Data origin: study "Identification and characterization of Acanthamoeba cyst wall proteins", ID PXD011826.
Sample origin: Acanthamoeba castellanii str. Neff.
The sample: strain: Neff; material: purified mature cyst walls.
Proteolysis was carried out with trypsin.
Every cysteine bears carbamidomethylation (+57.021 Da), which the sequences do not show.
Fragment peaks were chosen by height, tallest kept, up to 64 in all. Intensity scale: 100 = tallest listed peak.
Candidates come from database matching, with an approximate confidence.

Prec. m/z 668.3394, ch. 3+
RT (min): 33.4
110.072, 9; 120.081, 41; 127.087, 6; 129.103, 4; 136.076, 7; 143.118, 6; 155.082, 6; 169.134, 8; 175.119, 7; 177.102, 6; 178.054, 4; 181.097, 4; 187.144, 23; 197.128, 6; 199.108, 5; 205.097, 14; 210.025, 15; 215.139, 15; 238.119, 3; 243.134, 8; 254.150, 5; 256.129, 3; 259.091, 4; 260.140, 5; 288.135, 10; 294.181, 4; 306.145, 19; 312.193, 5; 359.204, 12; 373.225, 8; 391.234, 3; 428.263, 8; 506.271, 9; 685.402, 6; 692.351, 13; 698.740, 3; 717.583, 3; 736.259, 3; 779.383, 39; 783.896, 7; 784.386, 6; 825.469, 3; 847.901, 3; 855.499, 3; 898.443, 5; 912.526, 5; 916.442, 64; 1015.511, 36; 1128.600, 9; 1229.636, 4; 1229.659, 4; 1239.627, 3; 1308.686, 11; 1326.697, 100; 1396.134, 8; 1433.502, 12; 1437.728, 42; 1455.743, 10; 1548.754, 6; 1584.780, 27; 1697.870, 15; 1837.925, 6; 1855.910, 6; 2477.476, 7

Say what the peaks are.
110.072,imm. H
120.081,imm. F
175.119,y1
177.102,a2
181.097,int. PT-H2O
187.144,int. TL-CO
197.128,int. TL-H2O
199.108,int. PT
205.097,b2
215.139,int. TL
243.134,int. LE
259.091,int. EE
288.135,b3-H2O
294.181,int. PTI-H2O
306.145,b3
312.193,int. PTI
359.204,y3
506.271,y4
692.351,y5
779.383,y6
783.896,y13-H2O²⁺
784.386,y13-NH3²⁺
916.442,y7
1015.511,y8
1128.600,y9
1229.636,y10
1308.686,y11-H2O
1326.697,y11
1437.728,y12-H2O
1455.743,y12
1584.780,y13
1697.870,y14
1837.925,y16-H2O

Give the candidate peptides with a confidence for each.
FGTLEEPTIVHSWFPSR
Confidence: confident